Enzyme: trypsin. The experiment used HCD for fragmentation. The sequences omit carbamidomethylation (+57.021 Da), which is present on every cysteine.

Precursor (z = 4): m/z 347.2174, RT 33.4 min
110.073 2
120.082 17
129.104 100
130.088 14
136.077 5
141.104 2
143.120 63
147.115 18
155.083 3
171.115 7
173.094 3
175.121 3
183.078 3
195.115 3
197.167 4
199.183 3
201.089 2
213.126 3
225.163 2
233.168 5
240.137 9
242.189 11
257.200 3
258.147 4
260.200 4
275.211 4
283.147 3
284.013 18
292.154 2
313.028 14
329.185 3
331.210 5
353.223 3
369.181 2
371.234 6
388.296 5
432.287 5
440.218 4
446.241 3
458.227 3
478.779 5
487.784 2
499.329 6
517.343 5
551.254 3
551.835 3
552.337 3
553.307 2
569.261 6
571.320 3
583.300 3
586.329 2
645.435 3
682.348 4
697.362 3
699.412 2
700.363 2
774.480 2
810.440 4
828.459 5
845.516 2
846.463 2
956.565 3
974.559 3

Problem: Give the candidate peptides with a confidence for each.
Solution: {"GLLKEAEKELKK": "99%"}

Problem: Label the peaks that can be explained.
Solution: 147.115 [y1] | 275.211 [y2] | 388.296 [y3] | 517.343 [y4] | 645.435 [y5] | 774.480 [y6] | 845.516 [y7] | 974.559 [y8] | 487.784 [y8(2+)] | 551.835 [y9(2+)] | 171.115 [b2] | 129.104 [y1-H2O] | 130.088 [y1-NH3] | 257.200 [y2-H2O] | 499.329 [y4-H2O] | 956.565 [y8-H2O] | 478.779 [y8-H2O(2+)] | 143.120 [a2] | 329.185 [internal-KEA] | 353.223 [internal-LKE-H2O] | 371.234 [internal-LKE] | 458.227 [internal-KEAE] | 552.337 [y9(2+) isotope]

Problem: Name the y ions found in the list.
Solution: y1, y2, y3, y4, y5, y6, y7, y8 and y9.

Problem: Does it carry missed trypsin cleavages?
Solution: The sequence shows 3: after K4, K8 and K11.

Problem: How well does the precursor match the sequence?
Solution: Expected m/z 347.2145; deviation +8.3 ppm.

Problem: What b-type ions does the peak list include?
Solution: b2.